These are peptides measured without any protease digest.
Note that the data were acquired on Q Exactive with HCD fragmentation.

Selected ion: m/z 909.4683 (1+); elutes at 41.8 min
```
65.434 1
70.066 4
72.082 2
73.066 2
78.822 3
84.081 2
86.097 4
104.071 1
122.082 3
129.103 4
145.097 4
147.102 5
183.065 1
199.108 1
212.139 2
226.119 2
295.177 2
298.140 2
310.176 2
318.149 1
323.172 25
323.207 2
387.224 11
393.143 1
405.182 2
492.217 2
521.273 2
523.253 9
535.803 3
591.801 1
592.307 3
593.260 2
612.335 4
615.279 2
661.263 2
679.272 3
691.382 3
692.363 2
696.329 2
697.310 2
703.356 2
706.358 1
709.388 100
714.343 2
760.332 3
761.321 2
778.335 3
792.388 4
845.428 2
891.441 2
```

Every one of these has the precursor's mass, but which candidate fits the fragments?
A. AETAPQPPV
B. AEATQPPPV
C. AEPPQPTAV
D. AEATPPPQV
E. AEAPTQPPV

Answer: C (AEPPQPTAV). Matched b and y ions per candidate: 2 for A, 2 for B, 6 for C, 2 for D and 2 for E.

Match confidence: 99%
Peak identities:
70.066	P immonium
72.082	V immonium
199.108	int. PT
226.119	int. PQ
298.140	b3
323.172	int. PPQ
387.224	y4
521.273	int. PPQPT
523.253	b5
592.307	int. PPQPTA
612.335	y6
691.382	y7-18
692.363	y7-17
709.388	y7
792.388	b8